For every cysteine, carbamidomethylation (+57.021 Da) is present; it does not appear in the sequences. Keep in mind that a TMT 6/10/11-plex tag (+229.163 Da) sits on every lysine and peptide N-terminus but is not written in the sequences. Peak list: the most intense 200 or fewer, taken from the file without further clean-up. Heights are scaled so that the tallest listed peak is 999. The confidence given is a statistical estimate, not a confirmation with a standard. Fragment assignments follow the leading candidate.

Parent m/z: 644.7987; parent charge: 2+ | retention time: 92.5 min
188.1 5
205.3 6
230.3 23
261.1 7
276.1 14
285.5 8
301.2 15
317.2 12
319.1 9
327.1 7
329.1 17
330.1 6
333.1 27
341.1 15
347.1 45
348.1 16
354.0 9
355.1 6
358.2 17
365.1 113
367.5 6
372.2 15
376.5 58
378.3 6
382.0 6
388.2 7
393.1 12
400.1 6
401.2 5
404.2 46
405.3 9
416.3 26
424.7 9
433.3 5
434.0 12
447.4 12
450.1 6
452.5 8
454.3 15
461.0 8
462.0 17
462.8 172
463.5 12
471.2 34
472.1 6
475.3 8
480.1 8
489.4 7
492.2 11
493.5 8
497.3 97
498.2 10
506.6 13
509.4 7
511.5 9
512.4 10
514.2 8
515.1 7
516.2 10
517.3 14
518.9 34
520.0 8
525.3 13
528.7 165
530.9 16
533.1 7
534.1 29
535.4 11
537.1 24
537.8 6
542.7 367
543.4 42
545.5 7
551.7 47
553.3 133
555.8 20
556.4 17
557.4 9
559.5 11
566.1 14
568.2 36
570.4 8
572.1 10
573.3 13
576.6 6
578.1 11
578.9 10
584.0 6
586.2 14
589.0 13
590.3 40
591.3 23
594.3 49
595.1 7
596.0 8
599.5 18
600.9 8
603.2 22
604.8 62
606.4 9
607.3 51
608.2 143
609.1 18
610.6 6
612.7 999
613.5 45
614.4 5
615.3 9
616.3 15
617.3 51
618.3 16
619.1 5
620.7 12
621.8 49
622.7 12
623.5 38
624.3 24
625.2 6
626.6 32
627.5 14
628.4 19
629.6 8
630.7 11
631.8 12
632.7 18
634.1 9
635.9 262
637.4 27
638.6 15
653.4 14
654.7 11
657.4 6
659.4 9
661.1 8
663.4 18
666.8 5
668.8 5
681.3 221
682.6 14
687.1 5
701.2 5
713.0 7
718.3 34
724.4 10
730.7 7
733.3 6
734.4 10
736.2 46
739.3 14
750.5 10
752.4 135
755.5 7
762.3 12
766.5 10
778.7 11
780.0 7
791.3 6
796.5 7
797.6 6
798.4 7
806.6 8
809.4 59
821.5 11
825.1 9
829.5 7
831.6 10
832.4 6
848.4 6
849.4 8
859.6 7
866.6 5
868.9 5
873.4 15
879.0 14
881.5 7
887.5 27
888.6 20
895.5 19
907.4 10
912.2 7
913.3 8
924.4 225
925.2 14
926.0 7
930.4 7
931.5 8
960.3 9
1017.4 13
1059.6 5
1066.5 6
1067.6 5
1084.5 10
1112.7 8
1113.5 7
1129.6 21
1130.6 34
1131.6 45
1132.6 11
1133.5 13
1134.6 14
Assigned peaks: 347.1 -> y2-H2O, 365.1 -> y2, 416.3 -> b2, 462.8 -> b7++, 542.7 -> b8++, 553.3 -> b3, 608.2 -> y5, 609.1 -> y5 iso1, 635.9 -> p-H2O++, 681.3 -> b4, 718.3 -> y6-H2O, 736.2 -> y6, 752.4 -> b5, 809.4 -> b6, 924.4 -> b7
Best candidate: VSHQAGDCW
Match confidence: very high
Chemical formula: C52[13C]4H82N15[15N]O17S | Precursor error: -3.2 ppm | Explained intensity: 34% | Bond coverage: 7 of 8 | Protein match: Major vault protein (Mvp, Q62667) | Protein positions: 349-357 | Organism: Rattus norvegicus | Cleavage: one end was not made by the enzyme

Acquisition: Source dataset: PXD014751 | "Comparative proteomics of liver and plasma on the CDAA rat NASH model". Species of origin: Rattus norvegicus. Rats were fed a choline-deficient L-amino acid-defined (CDAA) diet with cholesterol to induce NASH or a choline-supplemented (CSAA) control diet, and liver and plasma were profiled by TMT proteomics at 12 weeks to find fibrosis-predictive plasma biomarkers. Healthy and diseased animals were distributed equally across TMT plexes, and the results were integrated with liver RNA-Seq and histology. Sample conditions: strain: Han Wistar (RjHan:WI); time: 12 weeks on diet; diet: CDAA and CSAA animals mixed in one TMT plex. enzyme=trypsin. How were the spectra acquired? On Orbitrap Fusion Lumos, using CID. Expect fragment mass errors of up to 0.5 m/z.